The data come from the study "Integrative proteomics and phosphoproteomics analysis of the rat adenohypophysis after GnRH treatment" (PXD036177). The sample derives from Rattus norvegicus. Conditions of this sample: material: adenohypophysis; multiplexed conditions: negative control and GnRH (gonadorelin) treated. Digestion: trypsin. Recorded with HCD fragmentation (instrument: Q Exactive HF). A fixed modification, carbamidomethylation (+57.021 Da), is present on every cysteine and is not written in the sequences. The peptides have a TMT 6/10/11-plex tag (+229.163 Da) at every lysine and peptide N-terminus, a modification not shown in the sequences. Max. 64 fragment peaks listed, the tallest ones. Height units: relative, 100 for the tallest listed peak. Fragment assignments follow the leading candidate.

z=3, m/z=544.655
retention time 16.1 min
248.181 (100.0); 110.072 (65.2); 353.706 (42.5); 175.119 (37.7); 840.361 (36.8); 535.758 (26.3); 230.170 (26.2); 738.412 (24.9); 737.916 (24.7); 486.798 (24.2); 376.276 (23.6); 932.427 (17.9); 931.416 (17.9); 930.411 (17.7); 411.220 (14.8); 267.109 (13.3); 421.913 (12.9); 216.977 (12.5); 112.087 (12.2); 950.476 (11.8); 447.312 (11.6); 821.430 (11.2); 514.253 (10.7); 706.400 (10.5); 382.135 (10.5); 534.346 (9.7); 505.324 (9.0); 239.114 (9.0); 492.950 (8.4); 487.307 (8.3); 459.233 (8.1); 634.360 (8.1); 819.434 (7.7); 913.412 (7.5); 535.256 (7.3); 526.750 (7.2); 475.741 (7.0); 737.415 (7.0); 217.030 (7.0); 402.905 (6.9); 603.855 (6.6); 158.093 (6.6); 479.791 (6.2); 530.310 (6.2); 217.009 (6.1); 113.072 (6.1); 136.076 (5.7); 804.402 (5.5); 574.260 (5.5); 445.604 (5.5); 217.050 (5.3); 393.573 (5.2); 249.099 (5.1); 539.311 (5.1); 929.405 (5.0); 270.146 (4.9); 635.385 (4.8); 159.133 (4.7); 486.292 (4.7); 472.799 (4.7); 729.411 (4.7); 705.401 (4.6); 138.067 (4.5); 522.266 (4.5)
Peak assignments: 175.119 [y1], 230.170 [whole tag], 112.087 [imm R-17], 158.093 [y1-17], 479.791 [b4^2+], 729.411 [b9^2+]
Peptide: NQEKPSTLTR
Est. probability: 60%
Also possible: none
Measured neutral mass: 1630.943 Da